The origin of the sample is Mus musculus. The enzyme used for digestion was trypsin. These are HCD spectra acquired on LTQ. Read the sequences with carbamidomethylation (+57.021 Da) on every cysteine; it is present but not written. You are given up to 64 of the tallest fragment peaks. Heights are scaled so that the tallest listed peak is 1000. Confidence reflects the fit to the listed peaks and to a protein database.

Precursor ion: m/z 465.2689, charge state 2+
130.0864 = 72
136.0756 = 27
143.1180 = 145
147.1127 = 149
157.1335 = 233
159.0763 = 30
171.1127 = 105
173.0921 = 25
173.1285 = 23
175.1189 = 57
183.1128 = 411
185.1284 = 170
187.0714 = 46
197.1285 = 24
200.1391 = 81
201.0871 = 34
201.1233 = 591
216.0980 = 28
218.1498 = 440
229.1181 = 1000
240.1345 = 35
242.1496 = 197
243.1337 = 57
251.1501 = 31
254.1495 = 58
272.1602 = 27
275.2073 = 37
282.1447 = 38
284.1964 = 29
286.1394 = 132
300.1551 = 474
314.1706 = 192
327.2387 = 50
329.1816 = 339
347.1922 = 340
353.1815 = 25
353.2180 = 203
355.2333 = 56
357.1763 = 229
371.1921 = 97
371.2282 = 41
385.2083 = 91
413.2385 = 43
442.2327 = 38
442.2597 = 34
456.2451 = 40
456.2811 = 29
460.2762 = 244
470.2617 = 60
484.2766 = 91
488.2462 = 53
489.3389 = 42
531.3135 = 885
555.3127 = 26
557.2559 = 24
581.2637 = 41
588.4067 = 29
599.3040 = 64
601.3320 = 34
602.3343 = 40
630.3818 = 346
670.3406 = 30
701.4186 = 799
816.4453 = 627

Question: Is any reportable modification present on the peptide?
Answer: Negative.

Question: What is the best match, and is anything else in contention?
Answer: LDAVAIEAK
Estimated probability: 99%

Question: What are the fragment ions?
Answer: [(229.1181, "b2"), (531.3135, "y5"), (701.4186, "y7"), (816.4453, "y8"), (201.1233, "a2"), (300.1551, "b3"), (218.1498, "y2"), (630.3818, "y6"), (347.1922, "y3"), (329.1816, "y3-H2O"), (460.2762, "y4"), (157.1335, "int. AI-CO"), (357.1763, "int. DAVA"), (242.1496, "int. AVA"), (314.1706, "int. AIE"), (185.1284, "int. AI"), (147.1127, "y1"), (143.1180, "int. AV-CO"), (286.1394, "int. DAV"), (171.1127, "int. AV"), (385.2083, "int. AIEA"), (200.1391, "y2-H2O"), (130.0864, "y1-NH3"), (470.2617, "b5"), (243.1337, "int. IE"), (355.2333, "int. AVAI"), (187.0714, "int. DA"), (413.2385, "int. VAIE"), (282.1447, "b3-H2O"), (201.0871, "int. EA"), (159.0763, "int. DA-CO"), (284.1964, "int. VAI"), (272.1602, "a3"), (173.0921, "int. EA-CO")]